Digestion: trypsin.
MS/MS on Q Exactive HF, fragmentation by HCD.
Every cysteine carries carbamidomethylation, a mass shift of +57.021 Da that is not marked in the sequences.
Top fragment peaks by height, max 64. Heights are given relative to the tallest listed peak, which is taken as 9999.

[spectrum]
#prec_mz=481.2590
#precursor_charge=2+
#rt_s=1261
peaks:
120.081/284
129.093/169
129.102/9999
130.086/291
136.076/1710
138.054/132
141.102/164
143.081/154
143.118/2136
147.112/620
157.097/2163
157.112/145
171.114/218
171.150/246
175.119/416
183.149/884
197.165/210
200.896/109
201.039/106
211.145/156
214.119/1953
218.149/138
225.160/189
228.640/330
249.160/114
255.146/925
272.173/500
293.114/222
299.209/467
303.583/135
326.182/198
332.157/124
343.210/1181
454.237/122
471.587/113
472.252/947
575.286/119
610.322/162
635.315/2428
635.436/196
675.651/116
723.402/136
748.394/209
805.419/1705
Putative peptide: GVGLYEAPR - very strong, 99%
Modifications: none; Theoretical neutral mass: 960.5029 Da; Error: +0.6 ppm; Matched intensity: 82%; Bond coverage: 7 of 8; Stretches of unproven order: G1-V2
What each peak is:
m/z 175.119: y1
m/z 272.173: y2
m/z 343.210: y3
m/z 472.252: y4
m/z 635.315: y5
m/z 748.394: y6
m/z 805.419: y7
m/z 157.097: b2
m/z 214.119: b3
m/z 255.146: y2-NH3
m/z 326.182: y3-NH3
m/z 454.237: y4-H2O
m/z 129.102: a2
m/z 143.118: int. GL-CO
m/z 171.114: int. GL
m/z 293.114: int. YE
m/z 136.076: Y immonium